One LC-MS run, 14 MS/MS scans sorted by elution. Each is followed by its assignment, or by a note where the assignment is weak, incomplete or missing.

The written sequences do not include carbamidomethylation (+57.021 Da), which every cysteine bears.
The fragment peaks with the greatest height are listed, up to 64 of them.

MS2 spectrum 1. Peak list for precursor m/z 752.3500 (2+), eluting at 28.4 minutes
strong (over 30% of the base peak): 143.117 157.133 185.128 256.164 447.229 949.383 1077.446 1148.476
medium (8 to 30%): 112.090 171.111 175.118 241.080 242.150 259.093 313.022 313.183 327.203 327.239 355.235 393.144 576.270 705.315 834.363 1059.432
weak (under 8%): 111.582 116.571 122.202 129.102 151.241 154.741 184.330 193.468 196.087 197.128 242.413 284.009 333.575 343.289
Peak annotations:
175.118 y1
447.229 y4
576.270 y5
705.315 y6
834.363 y7
949.383 y8
1077.446 y9
1148.476 y10
185.128 b2
256.164 b3
355.235 b4
1059.432 y9-H2O
157.133 a2
327.239 a4
143.117 int AV-CO
171.111 int AV
241.080 int EE-H2O
242.150 int AAV
259.093 int EE
Best match: LAAVAQDEEENASR picked at isotope +1, probability 0.90
PTMs: none
Monoisotopic mass: 1501.7009 Da
Share of listed intensity explained: 81%

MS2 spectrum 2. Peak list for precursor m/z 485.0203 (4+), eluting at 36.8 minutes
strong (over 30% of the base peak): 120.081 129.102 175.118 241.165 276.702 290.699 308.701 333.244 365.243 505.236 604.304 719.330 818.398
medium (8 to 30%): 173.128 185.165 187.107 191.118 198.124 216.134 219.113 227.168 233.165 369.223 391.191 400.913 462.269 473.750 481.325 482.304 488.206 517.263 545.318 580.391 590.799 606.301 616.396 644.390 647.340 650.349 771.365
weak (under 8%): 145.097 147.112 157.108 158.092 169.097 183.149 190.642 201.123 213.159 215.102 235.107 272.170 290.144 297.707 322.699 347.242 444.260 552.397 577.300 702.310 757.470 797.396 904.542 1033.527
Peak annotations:
175.118 y1
290.144 y2
391.191 y3
505.236 y4
604.304 y5
719.330 y6
818.398 y7
473.750 y8²⁺
1033.527 y9
517.263 y9²⁺
590.799 y10²⁺
647.340 y11²⁺
545.318 b4
644.390 b5
322.699 b5²⁺
757.470 b6
904.542 b7
157.108 y1-H2O
158.092 y1-NH3
488.206 y4-NH3
702.310 y6-NH3
190.642 b3-H2O²⁺
481.325 b4-CH4SO
580.391 b5-CH4SO
444.260 b7-NH3²⁺
616.396 a5
185.165 int VI-CO
187.107 int VD-CO
198.124 int SK-H2O
213.159 int VI
215.102 int VD
216.134 int SK
235.107 int FS
462.269 int FSKV
120.081 immonium F
Best match: RKLM(ox)VIFSKVDVNTDR, probability 0.99
PTMs: oxidation on M4
Monoisotopic mass: 1936.0564 Da
Error: -2.2 ppm
Share of listed intensity explained: 53%

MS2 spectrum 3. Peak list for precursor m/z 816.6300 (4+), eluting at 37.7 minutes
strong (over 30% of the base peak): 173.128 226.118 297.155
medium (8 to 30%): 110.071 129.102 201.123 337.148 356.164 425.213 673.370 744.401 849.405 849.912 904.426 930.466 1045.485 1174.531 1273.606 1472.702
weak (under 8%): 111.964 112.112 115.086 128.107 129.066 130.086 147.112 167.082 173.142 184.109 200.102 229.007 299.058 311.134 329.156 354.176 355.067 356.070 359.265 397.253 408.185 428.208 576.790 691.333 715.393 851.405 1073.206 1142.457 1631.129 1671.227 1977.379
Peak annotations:
147.112 y1
397.253 y3
673.370 y5
744.401 y6
930.466 y8
1045.485 y9
1174.531 y10
1273.606 y11
425.213 y11³⁺
1472.702 y13
849.405 y15²⁺
201.123 b2
129.102 y1-H2O
130.086 y1-NH3
904.426 y16-H2O²⁺
173.128 a2
200.102 int AQ
226.118 int QP
297.155 int PAQ
354.176 int QQP
110.071 immonium H
849.912 y15²⁺ M+1
Best match: TVDTDSHAEQGPAQQPQAQVEDADAFEHIK picked at isotope +1, probability 0.75; alternatively TVDTDSHAEQ(deam)GPAQQPQAQVEDADAFEHIK, probability 0.10
The 1 Da shift has two readings: isotope or deamidation.

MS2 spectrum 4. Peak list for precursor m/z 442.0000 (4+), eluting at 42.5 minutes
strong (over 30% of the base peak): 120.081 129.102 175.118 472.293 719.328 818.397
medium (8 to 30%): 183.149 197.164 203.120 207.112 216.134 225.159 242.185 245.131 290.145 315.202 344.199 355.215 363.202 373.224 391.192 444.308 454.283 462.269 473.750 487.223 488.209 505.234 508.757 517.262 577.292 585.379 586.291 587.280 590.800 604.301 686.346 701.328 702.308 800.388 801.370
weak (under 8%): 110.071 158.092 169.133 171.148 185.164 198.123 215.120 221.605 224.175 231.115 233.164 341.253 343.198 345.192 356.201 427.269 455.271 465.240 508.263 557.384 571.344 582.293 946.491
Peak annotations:
175.118 y1
290.145 y2
391.192 y3
505.234 y4
604.301 y5
719.328 y6
818.397 y7
946.491 y8
473.750 y8²⁺
517.262 y9²⁺
590.800 y10²⁺
242.185 b2
373.224 b3
472.293 b4
585.379 b5
158.092 y1-NH3
487.223 y4-H2O
488.209 y4-NH3
586.291 y5-H2O
587.280 y5-NH3
702.308 y6-NH3
800.388 y7-H2O
801.370 y7-NH3
465.240 y8-NH3²⁺
508.263 y9-H2O²⁺
508.757 y9-NH3²⁺
224.175 b2-H2O
225.159 b2-NH3
355.215 b3-H2O
356.201 b3-NH3
454.283 b4-H2O
455.271 b4-NH3
557.384 a5
198.123 int SK-H2O
203.120 int MV-CO
216.134 int SK
231.115 int MV
245.131 int LM
315.202 int SKV
343.198 int KVD
344.199 int LMV
345.192 int FSK-H2O
363.202 int FSK
462.269 int FSKV
120.081 immonium F
Best match: KLMVIFSKVDVNTDR, probability 0.90
PTMs: none
Monoisotopic mass: 1763.9604 Da
Error: +5.9 ppm
Share of listed intensity explained: 76%

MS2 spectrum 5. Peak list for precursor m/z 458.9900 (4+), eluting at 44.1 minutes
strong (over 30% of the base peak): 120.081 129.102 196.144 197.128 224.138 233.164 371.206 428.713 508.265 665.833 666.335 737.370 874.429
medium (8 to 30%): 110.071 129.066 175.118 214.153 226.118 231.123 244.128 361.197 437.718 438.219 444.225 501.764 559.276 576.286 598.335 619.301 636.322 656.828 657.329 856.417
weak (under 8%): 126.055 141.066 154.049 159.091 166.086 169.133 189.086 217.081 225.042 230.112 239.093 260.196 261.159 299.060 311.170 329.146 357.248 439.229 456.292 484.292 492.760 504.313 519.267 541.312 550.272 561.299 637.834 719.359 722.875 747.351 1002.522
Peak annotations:
175.118 y1
361.197 y2
508.265 y3
636.322 y4
737.370 y5
874.429 y6
437.718 y6²⁺
1002.522 y7
501.764 y7²⁺
559.276 y8²⁺
665.833 y11²⁺
444.225 y11³⁺
619.301 y4-NH3
719.359 y5-H2O
856.417 y6-H2O
428.713 y6-H2O²⁺
492.760 y7-H2O²⁺
550.272 y8-H2O²⁺
656.828 y11-H2O²⁺
224.138 b2-H2O
371.206 b3-H2O
484.292 b4-H2O
541.312 b5-H2O
598.335 b6-H2O
214.153 a2
230.112 int TQ
233.164 int IF-CO
244.128 int DK
261.159 int IF
329.146 int GGVD
110.071 immonium H
120.081 immonium F
159.091 immonium W
438.219 y6²⁺ M+1
657.329 y11-H2O²⁺ M+1
666.335 y11²⁺ M+1
Best match: QIFLGGVDKHTQFWR picked at isotope +1, probability 0.90
PTMs: none
Monoisotopic mass: 1830.9529 Da
Share of listed intensity explained: 71%

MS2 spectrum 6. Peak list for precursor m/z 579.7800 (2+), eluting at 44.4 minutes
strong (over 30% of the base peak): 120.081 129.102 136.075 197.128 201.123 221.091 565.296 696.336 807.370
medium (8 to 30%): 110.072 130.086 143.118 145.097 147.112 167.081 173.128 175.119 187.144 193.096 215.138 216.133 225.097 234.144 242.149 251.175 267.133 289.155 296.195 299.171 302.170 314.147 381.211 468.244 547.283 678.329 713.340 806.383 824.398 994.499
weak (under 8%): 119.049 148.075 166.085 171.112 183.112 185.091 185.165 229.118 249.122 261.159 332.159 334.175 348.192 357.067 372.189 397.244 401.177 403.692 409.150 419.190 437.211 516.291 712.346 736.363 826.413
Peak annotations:
147.112 y1
234.144 y2
381.211 y3
468.244 y4
565.296 y5
696.336 y6
824.398 y7
994.499 y9
221.091 b2
334.175 b3
129.102 y1-H2O
130.086 y1-NH3
216.133 y2-H2O
547.283 y5-H2O
678.329 y6-H2O
806.383 y7-H2O
807.370 y7-NH3
403.692 y7-H2O²⁺
193.096 a2
143.118 int GI-CO
167.081 int PS-H2O
171.112 int GI
185.091 int PS
242.149 int IQ
299.171 int GIQ
314.147 int PSF-H2O
332.159 int PSF
419.190 int PSFS
120.081 immonium F
136.075 immonium Y
Best match: YGIQMPSFSK picked at isotope +1, probability 0.90
PTMs: none
Monoisotopic mass: 1156.5587 Da
Share of listed intensity explained: 67%

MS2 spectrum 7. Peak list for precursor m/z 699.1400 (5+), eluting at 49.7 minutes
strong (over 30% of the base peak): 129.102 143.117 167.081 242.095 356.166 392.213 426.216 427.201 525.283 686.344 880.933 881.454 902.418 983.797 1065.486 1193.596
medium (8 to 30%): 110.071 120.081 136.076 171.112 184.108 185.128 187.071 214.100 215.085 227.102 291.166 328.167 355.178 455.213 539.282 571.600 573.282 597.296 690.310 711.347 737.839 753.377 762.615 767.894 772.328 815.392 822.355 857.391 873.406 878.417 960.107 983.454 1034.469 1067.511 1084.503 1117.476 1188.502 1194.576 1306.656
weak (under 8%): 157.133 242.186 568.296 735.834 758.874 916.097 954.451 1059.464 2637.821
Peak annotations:
291.166 y3
392.213 y4
539.282 y5
686.344 y6
815.392 y7
902.418 y8
1065.486 y9
1193.596 y10
597.296 y10²⁺
1306.656 y11
767.894 y13²⁺
880.933 y15²⁺
878.417 y22³⁺
983.454 y25³⁺
1067.511 b27³⁺
129.102 y1-H2O
758.874 y13-H2O²⁺
242.095 b2-H2O
355.178 b3-H2O
356.166 b3-NH3
426.216 b4-H2O
427.201 b4-NH3
525.283 b5-H2O
711.347 b7-H2O
954.451 b9-H2O
735.834 b13-H2O²⁺
857.391 b15-NH3²⁺
1034.469 b18-H2O²⁺
1084.503 b19-NH3²⁺
143.117 int AV-CO
157.133 int IA-CO
171.112 int AV
185.128 int IA
187.071 int AD
227.102 int EP
242.186 int LK
455.213 int PEEV
568.296 int PEEVL
110.071 immonium H
120.081 immonium F
136.076 immonium Y
983.797 y25³⁺ M+1
Best match: QMIAVADENQNHHLEPEEVLKYSEFFTGSK picked at isotope +1, probability 0.85
PTMs: none
Monoisotopic mass: 3489.6511 Da
Share of listed intensity explained: 75%

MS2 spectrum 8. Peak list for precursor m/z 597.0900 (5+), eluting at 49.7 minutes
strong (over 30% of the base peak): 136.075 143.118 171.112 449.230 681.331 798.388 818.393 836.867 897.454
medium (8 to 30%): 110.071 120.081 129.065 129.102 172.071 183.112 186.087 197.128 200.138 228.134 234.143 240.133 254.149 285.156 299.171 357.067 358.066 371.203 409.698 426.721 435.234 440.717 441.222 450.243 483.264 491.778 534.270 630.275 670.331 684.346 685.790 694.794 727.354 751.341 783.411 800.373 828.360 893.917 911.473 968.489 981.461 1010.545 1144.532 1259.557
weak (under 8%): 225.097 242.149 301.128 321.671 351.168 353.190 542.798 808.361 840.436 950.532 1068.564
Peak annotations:
234.143 y2
371.203 y3
534.270 y4
681.331 y5
818.393 y6
409.698 y6²⁺
981.461 y7
1144.532 y8
1259.557 y9
630.275 y9²⁺
694.794 y10²⁺
751.341 y11²⁺
808.361 y12²⁺
836.867 y13²⁺
171.112 b2
242.149 b3
450.243 b5
670.331 b7
783.411 b8
897.454 b9
449.230 b9²⁺
1010.545 b10
129.102 y1-H2O
353.190 y3-H2O
800.373 y6-H2O
685.790 y10-H2O²⁺
828.360 y13-NH3²⁺
440.717 b9-NH3²⁺
143.118 a2
172.071 int GN
186.087 int GQ
200.138 int LN-CO
225.097 int HS
228.134 int LN
285.156 int NLG
299.171 int LGQ
301.128 int YH
110.071 immonium H
120.081 immonium F
136.075 immonium Y
441.222 b9-NH3²⁺ M+1
Best match: VAAAHGYLNLGQIGNLEDYYHFYHSK picked at isotope +1, probability 0.50; alternatively VAAAHGYLNLGQ(deam)IGNLEDYYHFYHSK, probability 0.40

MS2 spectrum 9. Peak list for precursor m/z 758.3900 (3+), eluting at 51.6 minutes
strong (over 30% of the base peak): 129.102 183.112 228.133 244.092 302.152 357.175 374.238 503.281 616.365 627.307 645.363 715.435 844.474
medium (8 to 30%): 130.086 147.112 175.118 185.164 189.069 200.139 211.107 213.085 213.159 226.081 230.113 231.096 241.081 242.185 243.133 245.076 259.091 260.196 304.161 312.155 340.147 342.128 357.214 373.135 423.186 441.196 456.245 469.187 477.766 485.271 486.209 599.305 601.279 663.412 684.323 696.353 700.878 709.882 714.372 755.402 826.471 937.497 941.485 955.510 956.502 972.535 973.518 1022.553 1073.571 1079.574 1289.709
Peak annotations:
147.112 y1
260.196 y2
374.238 y3
503.281 y4
616.365 y5
715.435 y6
844.474 y7
972.535 y8
1073.571 y9
228.133 b2
357.175 b3
599.305 b5
826.471 b7
941.485 b8
129.102 y1-H2O
130.086 y1-NH3
242.185 y2-H2O
357.214 y3-NH3
485.271 y4-H2O
955.510 y8-NH3
477.766 y8-H2O²⁺
211.107 b2-NH3
340.147 b3-NH3
469.187 b4-NH3
200.139 a2
185.164 int VL-CO
213.085 int ET-H2O
213.159 int VL
226.081 int NE-H2O
230.113 int TQ
231.096 int ET
241.081 int EE-H2O
243.133 int EL
244.092 int NE
245.076 int DE
259.091 int EE
373.135 int NEE
456.245 int VLEN
Best match: LNEELKVDEETQEVLENLK picked at isotope +1, probability 0.90
PTMs: none
Monoisotopic mass: 2271.1482 Da
Share of listed intensity explained: 66%

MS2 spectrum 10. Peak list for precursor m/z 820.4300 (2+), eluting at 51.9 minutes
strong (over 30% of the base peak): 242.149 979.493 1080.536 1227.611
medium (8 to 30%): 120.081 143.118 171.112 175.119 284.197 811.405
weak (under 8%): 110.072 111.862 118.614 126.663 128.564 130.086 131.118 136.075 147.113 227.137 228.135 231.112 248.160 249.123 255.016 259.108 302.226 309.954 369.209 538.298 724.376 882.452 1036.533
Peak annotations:
175.119 y1
538.298 y4
724.376 y5
811.405 y6
882.452 y7
979.493 y8
1080.536 y9
1227.611 y10
171.112 b2
284.197 b3
143.118 a2
231.112 int FT-H2O
242.149 int LQ
249.123 int FT
120.081 immonium F
136.075 immonium Y
Best match: AVLQFTPASWTYVR picked at isotope +1, probability 0.80; alternatively AVLQ(deam)FTPASWTYVR, probability 0.10
The 1 Da shift has two readings: isotope or deamidation.

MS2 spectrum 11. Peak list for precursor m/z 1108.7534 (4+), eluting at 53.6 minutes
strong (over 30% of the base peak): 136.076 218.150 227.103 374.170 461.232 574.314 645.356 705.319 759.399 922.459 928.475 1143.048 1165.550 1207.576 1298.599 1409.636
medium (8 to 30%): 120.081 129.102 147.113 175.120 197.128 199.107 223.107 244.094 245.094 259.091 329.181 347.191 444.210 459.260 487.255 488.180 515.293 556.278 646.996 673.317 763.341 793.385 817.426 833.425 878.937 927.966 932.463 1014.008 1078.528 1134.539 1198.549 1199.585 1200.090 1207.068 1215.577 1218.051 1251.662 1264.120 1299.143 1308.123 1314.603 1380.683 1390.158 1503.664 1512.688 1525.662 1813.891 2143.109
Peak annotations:
147.113 y1
218.150 y2
347.191 y3
461.232 y4
574.314 y5
645.356 y6
759.399 y7
922.459 y8
1165.550 y10
1409.636 y12
705.319 y12²⁺
129.102 b2²⁺
793.385 b13²⁺
927.966 b16²⁺
1014.008 b18²⁺
1078.528 b19²⁺
1143.048 b20²⁺
1199.585 b21²⁺
1264.120 b22²⁺
329.181 y3-H2O
444.210 y4-NH3
515.293 b4-H2O
1134.539 b20-NH3²⁺
244.094 int NE
245.094 int PM(ox)
259.091 int EE
488.180 int PM(ox)NE
120.081 immonium F
136.076 immonium Y
928.475 b16²⁺ M+1
1200.090 b21²⁺ M+1
Best match: KKEFEELIDSNHDGIVTAEELESYMDPM(ox)NEYNALNEAK, probability 0.90
PTMs: oxidation on M28
Monoisotopic mass: 4431.0046 Da
Error: -4.5 ppm
Share of listed intensity explained: 61%

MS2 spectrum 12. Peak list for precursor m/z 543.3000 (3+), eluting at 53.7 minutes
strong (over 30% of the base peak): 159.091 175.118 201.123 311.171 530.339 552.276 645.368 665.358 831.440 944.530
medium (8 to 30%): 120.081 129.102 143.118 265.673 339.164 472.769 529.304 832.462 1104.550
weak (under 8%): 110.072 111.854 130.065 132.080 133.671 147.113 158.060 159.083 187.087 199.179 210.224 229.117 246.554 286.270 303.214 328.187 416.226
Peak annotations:
175.118 y1
303.214 y2
530.339 y5
265.673 y5²⁺
645.368 y6
831.440 y7
416.226 y7²⁺
944.530 y8
472.769 y8²⁺
339.164 b4-NH3
552.276 b6-H2O
665.358 b7-H2O
201.123 int DL-CO
229.117 int DL
328.187 int LVD
159.091 immonium W
Best match: QGGLVDLLWDGGLKR picked at isotope +1, probability 0.90
PTMs: none
Monoisotopic mass: 1625.8889 Da
Share of listed intensity explained: 76%

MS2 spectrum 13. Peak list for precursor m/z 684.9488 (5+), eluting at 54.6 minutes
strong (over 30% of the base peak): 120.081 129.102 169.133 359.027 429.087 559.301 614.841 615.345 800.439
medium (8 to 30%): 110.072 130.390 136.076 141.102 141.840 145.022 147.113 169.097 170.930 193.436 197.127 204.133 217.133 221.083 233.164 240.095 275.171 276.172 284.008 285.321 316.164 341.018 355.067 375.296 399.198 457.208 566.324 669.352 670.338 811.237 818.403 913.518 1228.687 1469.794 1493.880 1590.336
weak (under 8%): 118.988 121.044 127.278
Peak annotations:
147.113 y1
204.133 y2
275.171 y3
559.301 y5
800.439 y7
913.518 y8
566.324 y10²⁺
1228.687 y11
614.841 y11²⁺
276.172 b2
669.352 b5
457.208 b7²⁺
818.403 b13²⁺
129.102 y1-H2O
670.338 y6-NH3
141.102 int PA-CO
169.097 int PA
169.133 int PV-CO
197.127 int PV
316.164 int PAF
110.072 immonium H
120.081 immonium F
136.076 immonium Y
615.345 y11²⁺ M+1
Best match: FKQQHEDNKYFLGTPVMEPAFIIQHFAGK, probability 0.90
PTMs: none
Monoisotopic mass: 3419.7125 Da
Error: -1.4 ppm
Share of listed intensity explained: 64%

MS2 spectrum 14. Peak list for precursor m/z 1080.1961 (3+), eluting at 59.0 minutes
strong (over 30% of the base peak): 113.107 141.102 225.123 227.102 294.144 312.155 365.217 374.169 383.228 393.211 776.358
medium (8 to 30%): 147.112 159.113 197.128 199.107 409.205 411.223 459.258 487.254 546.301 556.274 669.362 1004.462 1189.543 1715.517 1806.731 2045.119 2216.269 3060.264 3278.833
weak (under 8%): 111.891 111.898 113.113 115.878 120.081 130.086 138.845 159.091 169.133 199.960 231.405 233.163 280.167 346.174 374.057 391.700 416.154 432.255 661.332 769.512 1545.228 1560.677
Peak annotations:
147.112 y1
432.255 y3
546.301 y4
661.332 y5
776.358 y6
1004.462 y8
1189.543 y10
225.123 b2
312.155 b3
411.223 b4
130.086 y1-NH3
294.144 b3-H2O
393.211 b4-H2O
197.128 a2
383.228 a4
374.169 int PEF
416.154 int DNW
487.254 int PEFI
120.081 immonium F
159.091 immonium W
Best match: (pyro)-QLSVPEFISLPVGTVENQQGQDIDDNWVK, probability 0.90
PTMs: cyclisation to pyroglutamate on the N-terminus
Monoisotopic mass: 3237.5830 Da
Error: -5.1 ppm
Share of listed intensity explained: 49%

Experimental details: organism=Homo sapiens. Digestion enzyme: trypsin. Fragmentation was done with HCD.